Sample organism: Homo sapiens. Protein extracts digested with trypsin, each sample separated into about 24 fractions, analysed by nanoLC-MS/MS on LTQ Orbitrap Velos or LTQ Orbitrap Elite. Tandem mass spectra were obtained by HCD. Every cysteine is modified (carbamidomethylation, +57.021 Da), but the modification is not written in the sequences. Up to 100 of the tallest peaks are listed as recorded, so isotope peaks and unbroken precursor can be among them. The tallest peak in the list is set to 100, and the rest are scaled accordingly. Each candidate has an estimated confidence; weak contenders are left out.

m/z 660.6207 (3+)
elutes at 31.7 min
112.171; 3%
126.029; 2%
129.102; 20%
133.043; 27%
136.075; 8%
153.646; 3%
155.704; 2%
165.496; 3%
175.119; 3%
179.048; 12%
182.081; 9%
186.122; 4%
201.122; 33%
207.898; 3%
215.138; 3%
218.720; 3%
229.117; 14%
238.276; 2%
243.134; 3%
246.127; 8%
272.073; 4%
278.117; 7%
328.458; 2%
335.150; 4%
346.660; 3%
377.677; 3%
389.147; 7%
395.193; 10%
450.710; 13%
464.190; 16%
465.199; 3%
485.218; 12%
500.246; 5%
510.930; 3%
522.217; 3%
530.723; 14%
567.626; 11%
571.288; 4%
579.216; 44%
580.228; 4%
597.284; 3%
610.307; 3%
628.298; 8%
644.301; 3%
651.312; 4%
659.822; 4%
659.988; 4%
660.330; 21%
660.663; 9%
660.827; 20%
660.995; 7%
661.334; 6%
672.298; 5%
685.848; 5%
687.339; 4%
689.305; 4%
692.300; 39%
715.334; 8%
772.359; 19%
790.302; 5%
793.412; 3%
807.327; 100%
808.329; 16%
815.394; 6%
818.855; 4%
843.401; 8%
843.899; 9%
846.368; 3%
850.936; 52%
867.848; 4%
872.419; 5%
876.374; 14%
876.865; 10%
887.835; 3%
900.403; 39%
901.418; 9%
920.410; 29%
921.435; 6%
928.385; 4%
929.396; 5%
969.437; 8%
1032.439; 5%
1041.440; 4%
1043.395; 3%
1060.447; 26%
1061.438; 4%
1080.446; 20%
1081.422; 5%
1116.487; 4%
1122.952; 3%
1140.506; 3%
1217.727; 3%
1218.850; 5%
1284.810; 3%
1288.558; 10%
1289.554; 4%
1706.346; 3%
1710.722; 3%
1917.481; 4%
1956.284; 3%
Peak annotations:
mz,ion
133.04,imm. C(cam)
175.12,y1
201.12,a2
229.12,b2
335.15,y2
346.66,y5^2
377.68,b7-18^2
389.15,int(CLD)
450.71,b8^2
464.19,y3
500.25,b4
522.22,b9-17^2
530.72,b9^2
579.22,y4
628.30,b5
687.34,a6
692.30,y5
715.33,b6
772.36,b7
790.30,y6-17
807.33,y6
808.33,y6 M+1
818.86,y13^2
867.85,y14-17^2
872.42,a8
876.37,y14^2
900.40,b8
920.41,y7
1060.45,b9
1080.45,y8
1288.56,b11
1289.55,b11 M+1
Peptide matches:
#1 DLDRQSGQCLDIDECR | 99%
Calculated monoisotopic mass: 1978.8473 Da | Intensity explained: 56% | Bond coverage: 14 of 15 | Source protein: Fibulin-5 (FBLN5, Q9UBX5) | Position in protein: 32-47